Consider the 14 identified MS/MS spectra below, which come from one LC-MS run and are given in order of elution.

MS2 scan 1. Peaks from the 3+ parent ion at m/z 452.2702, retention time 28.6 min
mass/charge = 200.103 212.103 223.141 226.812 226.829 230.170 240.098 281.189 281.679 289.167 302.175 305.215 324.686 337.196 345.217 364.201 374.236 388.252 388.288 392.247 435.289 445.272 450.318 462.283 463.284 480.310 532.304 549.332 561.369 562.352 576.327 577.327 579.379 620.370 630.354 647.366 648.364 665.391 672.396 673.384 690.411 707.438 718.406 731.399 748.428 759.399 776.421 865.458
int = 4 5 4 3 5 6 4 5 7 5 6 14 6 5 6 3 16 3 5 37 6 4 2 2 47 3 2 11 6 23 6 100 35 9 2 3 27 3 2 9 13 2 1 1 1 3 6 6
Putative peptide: [TMTpro]-SANAQQK[TMTpro]
Est. probability: 98%
Labelled peaks: 200.103 -> internal-AQ, 281.679 -> y2-17^2, 305.215 -> cleaved tag, 392.247 -> b1, 435.289 -> a2, 445.272 -> b2-18, 463.284 -> b2, 549.332 -> a3, 561.369 -> y2-18, 562.352 -> y2-17, 577.327 -> b3, 579.379 -> y2, 620.370 -> a4, 630.354 -> b4-18, 648.364 -> b4, 690.411 -> y3-17, 707.438 -> y3, 748.428 -> a5, 759.399 -> b5-17, 776.421 -> b5

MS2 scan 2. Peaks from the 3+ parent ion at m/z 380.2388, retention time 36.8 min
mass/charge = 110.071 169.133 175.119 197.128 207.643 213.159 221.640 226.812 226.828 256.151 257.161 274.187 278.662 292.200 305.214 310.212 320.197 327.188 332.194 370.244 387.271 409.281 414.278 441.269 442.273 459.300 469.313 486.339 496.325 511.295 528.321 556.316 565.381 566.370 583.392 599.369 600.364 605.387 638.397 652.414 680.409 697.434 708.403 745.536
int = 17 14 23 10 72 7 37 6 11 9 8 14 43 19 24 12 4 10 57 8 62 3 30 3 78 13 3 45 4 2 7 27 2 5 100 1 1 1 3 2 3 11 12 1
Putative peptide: [TMTpro]-HNPVLVR
Est. probability: 99%
Labelled peaks: 110.071 -> immonium H, 169.133 -> internal-PV-28, 175.119 -> y1, 197.128 -> internal-PV, 213.159 -> internal-VL, 221.640 -> b1^2, 257.161 -> y2-17, 274.187 -> y2, 278.662 -> b2^2, 292.200 -> y5^2, 305.214 -> cleaved tag, 310.212 -> internal-PVL, 327.188 -> b3^2, 370.244 -> y3-17, 387.271 -> y3, 409.281 -> internal-PVLV, 414.278 -> a1, 442.273 -> b1, 469.313 -> y4-17, 486.339 -> y4, 528.321 -> a2, 556.316 -> b2, 566.370 -> y5-17, 583.392 -> y5, 680.409 -> y6-17, 697.434 -> y6

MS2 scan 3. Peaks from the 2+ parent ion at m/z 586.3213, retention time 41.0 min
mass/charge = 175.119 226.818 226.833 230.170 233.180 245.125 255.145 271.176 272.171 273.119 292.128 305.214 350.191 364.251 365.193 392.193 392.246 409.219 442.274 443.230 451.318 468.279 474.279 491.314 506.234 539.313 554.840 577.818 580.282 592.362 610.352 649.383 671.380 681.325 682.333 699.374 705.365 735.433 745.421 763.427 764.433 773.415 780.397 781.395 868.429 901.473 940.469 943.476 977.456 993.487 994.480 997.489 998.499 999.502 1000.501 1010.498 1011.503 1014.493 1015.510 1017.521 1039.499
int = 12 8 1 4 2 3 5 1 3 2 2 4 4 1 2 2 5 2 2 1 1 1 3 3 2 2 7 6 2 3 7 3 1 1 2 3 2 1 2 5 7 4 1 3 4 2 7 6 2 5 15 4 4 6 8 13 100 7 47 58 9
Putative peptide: [TMTpro]-SVTGNFSR
Est. probability: 90%
Labelled peaks: 175.119 -> y1, 245.125 -> y2-17, 305.214 -> cleaved tag, 364.251 -> a1, 392.193 -> y3-17, 392.246 -> b1, 409.219 -> y3, 491.314 -> b2, 506.234 -> y4-17, 580.282 -> y5, 592.362 -> b3, 649.383 -> b4, 681.325 -> y6, 735.433 -> a5, 745.421 -> b5-18, 763.427 -> b5, 780.397 -> y7

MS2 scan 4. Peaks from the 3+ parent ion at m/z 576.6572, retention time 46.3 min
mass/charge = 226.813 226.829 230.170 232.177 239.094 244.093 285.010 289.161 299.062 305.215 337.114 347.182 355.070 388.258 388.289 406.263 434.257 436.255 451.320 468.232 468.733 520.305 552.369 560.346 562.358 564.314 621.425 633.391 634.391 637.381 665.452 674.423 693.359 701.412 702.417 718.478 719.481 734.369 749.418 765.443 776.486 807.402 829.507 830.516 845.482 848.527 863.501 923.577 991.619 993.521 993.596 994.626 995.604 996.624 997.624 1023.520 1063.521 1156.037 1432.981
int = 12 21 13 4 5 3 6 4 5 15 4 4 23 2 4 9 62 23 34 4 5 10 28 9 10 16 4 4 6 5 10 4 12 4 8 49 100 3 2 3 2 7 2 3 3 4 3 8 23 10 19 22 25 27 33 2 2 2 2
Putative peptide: [TMTpro]-MQENQQITK[TMTpro]
Est. probability: 99%
Labelled peaks: 305.215 -> cleaved tag, 388.258 -> y4-18^2, 436.255 -> b1, 451.320 -> y1, 552.369 -> y2, 564.314 -> b2, 665.452 -> y3, 693.359 -> b3, 776.486 -> y4-17, 807.402 -> b4, 1063.521 -> b6

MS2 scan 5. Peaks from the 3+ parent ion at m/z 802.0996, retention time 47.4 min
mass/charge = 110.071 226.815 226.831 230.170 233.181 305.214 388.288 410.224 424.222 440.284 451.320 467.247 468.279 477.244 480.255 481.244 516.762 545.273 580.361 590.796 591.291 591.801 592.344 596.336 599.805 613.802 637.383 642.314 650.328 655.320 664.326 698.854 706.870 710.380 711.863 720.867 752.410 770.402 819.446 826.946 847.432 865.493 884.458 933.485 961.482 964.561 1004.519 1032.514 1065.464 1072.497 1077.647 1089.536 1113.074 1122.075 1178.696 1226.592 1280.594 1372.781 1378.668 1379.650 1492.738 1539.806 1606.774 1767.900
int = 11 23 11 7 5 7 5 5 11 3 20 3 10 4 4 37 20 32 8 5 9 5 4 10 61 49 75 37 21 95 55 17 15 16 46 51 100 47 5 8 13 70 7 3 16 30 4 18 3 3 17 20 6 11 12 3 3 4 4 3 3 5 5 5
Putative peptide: [TMTpro]-YQGGHNAGHTLVINGEK[TMTpro] selected as M+1
Est. probability: 90%
Labelled peaks: 110.071 -> immonium H, 305.214 -> cleaved tag, 424.222 -> b5^2, 440.284 -> a1, 451.320 -> y1, 468.279 -> b1, 481.244 -> b6^2, 516.762 -> b7^2, 545.273 -> b8^2, 580.361 -> y2, 596.336 -> b2, 613.802 -> b9^2, 637.383 -> y3, 655.320 -> b10-18^2, 664.326 -> b10^2, 710.380 -> b4, 711.863 -> b11-18^2, 720.867 -> b11^2, 770.402 -> b12^2, 819.446 -> a5, 826.946 -> b13^2, 847.432 -> b5, 933.485 -> a6, 961.482 -> b6, 1004.519 -> a7, 1032.514 -> b7, 1089.536 -> b8, 1226.592 -> b9, 1539.806 -> b12

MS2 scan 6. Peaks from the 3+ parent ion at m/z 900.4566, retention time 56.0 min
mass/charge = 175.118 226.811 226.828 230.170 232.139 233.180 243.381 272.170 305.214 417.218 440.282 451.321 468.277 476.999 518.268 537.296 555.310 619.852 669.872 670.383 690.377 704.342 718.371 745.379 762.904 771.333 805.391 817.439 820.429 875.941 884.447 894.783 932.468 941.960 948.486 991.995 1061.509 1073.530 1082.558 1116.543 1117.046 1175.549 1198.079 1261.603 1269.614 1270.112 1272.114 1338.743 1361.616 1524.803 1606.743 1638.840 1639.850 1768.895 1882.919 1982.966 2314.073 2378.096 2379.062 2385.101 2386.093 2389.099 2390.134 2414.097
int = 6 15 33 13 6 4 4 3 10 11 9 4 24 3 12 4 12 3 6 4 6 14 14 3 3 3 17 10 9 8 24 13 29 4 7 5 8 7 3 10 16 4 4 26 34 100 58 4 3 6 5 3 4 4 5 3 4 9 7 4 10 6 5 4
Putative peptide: [TMTpro]-YSYVDENGETK[TMTpro]TWTGQGR
Est. probability: 99%
Labelled peaks: 175.118 -> y1, 232.139 -> y2, 305.214 -> cleaved tag, 417.218 -> y4, 440.282 -> a1, 468.277 -> b1, 518.268 -> y5, 537.296 -> b2-18, 555.310 -> b2, 669.872 -> y9^2, 690.377 -> a3, 704.342 -> y6, 718.371 -> b3, 762.904 -> y11^2, 805.391 -> y7, 817.439 -> b4, 875.941 -> y13-17^2, 884.447 -> y13^2, 894.783 -> parent-17^3, 932.468 -> b5, 941.960 -> y14^2, 1061.509 -> b6, 1116.543 -> y17^2, 1117.046 -> y17^2 isotope, 1175.549 -> b7, 1338.743 -> y9, 1361.616 -> b9, 1524.803 -> y11, 1638.840 -> y12, 1639.850 -> y12 isotope, 1882.919 -> y14

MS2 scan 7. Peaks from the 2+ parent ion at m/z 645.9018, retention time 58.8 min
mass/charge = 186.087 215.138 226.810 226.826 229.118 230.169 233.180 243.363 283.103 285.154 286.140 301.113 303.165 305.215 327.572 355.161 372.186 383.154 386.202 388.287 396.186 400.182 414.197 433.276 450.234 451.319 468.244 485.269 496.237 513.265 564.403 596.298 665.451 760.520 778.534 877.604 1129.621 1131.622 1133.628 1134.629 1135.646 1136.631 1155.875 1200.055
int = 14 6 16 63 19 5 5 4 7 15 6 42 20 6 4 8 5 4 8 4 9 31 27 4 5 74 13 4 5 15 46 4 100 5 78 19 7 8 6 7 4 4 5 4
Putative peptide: [Acetyl]-TQQITLIK[TMTpro]
Est. probability: 90%
Labelled peaks: 305.215 -> cleaved tag, 372.186 -> a3, 383.154 -> b3-17, 400.182 -> b3, 451.319 -> y1, 485.269 -> a4, 496.237 -> b4-17, 513.265 -> b4, 564.403 -> y2, 596.298 -> b5-18, 760.520 -> y4-18, 778.534 -> y4

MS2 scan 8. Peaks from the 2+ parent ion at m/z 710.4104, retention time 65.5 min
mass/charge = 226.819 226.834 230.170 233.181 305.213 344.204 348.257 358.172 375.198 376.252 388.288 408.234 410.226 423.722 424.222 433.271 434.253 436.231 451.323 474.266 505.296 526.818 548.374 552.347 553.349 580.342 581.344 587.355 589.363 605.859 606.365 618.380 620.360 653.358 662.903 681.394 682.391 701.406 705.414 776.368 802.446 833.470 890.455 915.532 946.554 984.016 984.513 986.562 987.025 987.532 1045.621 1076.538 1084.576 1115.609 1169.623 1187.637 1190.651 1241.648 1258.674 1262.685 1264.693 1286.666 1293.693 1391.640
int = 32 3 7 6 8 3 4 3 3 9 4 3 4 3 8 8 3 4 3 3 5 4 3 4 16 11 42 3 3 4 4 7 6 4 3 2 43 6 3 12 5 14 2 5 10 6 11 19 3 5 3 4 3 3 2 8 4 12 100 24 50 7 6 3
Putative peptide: [TMTpro]-EALSQLVAER
Est. probability: 99%
Labelled peaks: 305.213 -> cleaved tag, 358.172 -> y3-17, 375.198 -> y3, 434.253 -> b1, 474.266 -> y4, 505.296 -> b2, 587.355 -> y5, 618.380 -> b3, 701.406 -> parent-18^2, 705.414 -> b4, 802.446 -> y7, 833.470 -> b5, 915.532 -> y8, 946.554 -> b6, 986.562 -> y9, 1045.621 -> b7

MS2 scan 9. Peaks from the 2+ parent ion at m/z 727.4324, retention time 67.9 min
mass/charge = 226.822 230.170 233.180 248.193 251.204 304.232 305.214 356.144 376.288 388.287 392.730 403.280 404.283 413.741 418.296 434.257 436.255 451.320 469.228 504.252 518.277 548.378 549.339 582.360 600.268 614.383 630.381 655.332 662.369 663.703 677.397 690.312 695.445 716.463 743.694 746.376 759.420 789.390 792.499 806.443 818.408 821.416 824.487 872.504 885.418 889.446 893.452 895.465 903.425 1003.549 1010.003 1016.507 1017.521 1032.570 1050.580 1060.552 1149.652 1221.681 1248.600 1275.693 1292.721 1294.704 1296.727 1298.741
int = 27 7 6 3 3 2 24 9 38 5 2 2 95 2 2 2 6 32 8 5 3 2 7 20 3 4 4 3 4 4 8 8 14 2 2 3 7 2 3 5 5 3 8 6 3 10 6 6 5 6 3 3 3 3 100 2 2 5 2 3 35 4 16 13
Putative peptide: [TMTpro]-VPEELMK[TMTpro]
Est. probability: 90%
Labelled peaks: 305.214 -> cleaved tag, 356.144 -> internal-PEE, 376.288 -> a1, 404.283 -> b1, 451.320 -> y1, 469.228 -> internal-PEEL, 582.360 -> y2, 600.268 -> internal-PEELM, 630.381 -> b3, 695.445 -> y3, 759.420 -> b4, 824.487 -> y4, 872.504 -> b5, 1003.549 -> b6, 1032.570 -> y6-18, 1050.580 -> y6
Further peaks fit a co-eluting peptide: [TMTpro]-MIQEQTMLNVADNSGAR (3+, m/z 728.03): 504.252 -> y5, 549.339 -> b2, 677.397 -> b3, 690.312 -> y7, 789.390 -> y8, 806.443 -> b4, 903.425 -> y9, 1016.507 -> y10, 1248.600 -> y12

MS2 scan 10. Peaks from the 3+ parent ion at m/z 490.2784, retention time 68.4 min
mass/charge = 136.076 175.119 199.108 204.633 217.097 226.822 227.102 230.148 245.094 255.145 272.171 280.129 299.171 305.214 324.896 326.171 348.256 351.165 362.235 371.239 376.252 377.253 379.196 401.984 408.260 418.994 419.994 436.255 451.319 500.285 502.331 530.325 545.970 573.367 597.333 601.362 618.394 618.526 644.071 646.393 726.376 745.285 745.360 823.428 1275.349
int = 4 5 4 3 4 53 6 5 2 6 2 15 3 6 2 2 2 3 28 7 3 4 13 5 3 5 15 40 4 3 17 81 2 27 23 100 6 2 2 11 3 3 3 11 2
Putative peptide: [TMTpro]-MPLPEPEVPR
Est. probability: 99%
Labelled peaks: 175.119 -> y1, 255.145 -> y2-17, 272.171 -> y2, 299.171 -> y5^2, 305.214 -> cleaved tag, 326.171 -> internal-PEV, 371.239 -> y3, 408.260 -> a1, 436.255 -> b1, 500.285 -> y4, 597.333 -> y5, 618.394 -> a3, 646.393 -> b3, 726.376 -> y6, 823.428 -> y7

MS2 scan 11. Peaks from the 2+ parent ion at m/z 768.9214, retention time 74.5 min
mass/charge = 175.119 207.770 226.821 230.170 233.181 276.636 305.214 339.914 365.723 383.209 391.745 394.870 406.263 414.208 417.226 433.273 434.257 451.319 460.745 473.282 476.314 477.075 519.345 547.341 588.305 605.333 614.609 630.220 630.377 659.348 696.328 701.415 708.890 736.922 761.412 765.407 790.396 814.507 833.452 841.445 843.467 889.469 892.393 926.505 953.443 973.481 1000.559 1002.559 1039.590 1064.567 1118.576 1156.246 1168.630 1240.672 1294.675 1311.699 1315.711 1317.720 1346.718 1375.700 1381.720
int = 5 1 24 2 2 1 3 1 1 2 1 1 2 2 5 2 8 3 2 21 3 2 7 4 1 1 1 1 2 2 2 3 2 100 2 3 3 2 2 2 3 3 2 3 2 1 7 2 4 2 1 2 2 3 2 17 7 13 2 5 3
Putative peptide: [TMTpro]-EIM[Oxidation]ALADLANR
Est. probability: 99%
Labelled peaks: 175.119 -> y1, 305.214 -> cleaved tag, 406.263 -> a1, 434.257 -> b1, 473.282 -> y4, 519.345 -> a2, 547.341 -> b2, 588.305 -> y5, 630.377 -> b3-64, 659.348 -> y6, 701.415 -> b4-64, 736.922 -> parent-64^2, 765.407 -> b4, 843.467 -> y8, 926.505 -> y9-64, 973.481 -> y9-17, 1000.559 -> b7-64, 1039.590 -> y10-64, 1064.567 -> b7

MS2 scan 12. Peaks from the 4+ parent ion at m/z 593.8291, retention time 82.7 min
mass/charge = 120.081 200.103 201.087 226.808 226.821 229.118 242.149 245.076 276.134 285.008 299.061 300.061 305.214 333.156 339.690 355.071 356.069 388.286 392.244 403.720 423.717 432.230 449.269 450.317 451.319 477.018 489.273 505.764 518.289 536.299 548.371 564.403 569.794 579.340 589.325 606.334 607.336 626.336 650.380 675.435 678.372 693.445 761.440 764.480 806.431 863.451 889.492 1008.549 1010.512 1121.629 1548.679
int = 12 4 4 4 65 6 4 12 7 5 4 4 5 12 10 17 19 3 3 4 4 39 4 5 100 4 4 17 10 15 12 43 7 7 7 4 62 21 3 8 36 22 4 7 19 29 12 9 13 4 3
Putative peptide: [TMTpro]-SGSAAQGFQLLDEAELK[TMTpro]
Est. probability: 99%
Labelled peaks: 120.081 -> immonium F, 200.103 -> internal-AQ, 201.087 -> internal-EA, 229.118 -> internal-LD, 242.149 -> internal-QL, 245.076 -> internal-DE, 276.134 -> internal-FQ, 305.214 -> cleaved tag, 333.156 -> internal-QGF, 392.244 -> b1, 449.269 -> b2, 451.319 -> y1, 518.289 -> b3-18, 536.299 -> b3, 564.403 -> y2, 579.340 -> a4, 589.325 -> parent-18^4, 607.336 -> b4, 650.380 -> a5, 675.435 -> y3-18, 678.372 -> b5, 693.445 -> y3, 764.480 -> y4, 806.431 -> b6, 863.451 -> b7, 1008.549 -> y6, 1010.512 -> b8, 1121.629 -> y7

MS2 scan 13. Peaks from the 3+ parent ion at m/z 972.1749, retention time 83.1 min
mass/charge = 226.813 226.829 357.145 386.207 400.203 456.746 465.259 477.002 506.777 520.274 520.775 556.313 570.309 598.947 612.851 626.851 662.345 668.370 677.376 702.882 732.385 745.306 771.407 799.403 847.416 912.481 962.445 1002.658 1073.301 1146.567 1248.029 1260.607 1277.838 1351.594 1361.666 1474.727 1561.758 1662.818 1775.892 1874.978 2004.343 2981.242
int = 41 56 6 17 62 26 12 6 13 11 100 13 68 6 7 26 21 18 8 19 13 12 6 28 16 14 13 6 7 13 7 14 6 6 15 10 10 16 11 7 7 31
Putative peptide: [TMTpro]-NNEHIQVITSLTNALDDESVIER
Est. probability: 99%
Labelled peaks: 400.203 -> b4^2, 456.746 -> b5^2, 520.775 -> b6^2, 570.309 -> b7^2, 626.851 -> b8^2, 662.345 -> b3, 668.370 -> b9-18^2, 677.376 -> b9^2, 732.385 -> y6, 771.407 -> a4, 799.403 -> b4, 847.416 -> y7, 912.481 -> b5, 962.445 -> y8, 1146.567 -> y10, 1260.607 -> y11, 1361.666 -> y12, 1474.727 -> y13, 1561.758 -> y14, 1662.818 -> y15, 1775.892 -> y16, 1874.978 -> y17

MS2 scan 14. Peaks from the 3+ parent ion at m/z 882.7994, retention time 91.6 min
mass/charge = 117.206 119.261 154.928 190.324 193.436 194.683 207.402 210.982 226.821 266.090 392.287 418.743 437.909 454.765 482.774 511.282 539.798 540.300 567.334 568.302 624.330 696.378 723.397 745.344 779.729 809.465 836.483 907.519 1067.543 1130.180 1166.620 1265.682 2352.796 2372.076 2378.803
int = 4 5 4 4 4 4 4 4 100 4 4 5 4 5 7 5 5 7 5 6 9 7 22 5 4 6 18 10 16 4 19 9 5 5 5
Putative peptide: [TMTpro]-DGFVIAGGGGM[Oxidation]VVVEELEHALAR
Est. probability: 90%
Labelled peaks: 567.334 -> y5, 624.330 -> b3, 696.378 -> y6, 723.397 -> b4, 809.465 -> y7, 836.483 -> b5, 907.519 -> b6, 1067.543 -> y9, 1166.620 -> y10, 1265.682 -> y11

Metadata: The enzyme used for digestion was trypsin. Recorded on Orbitrap Fusion Lumos.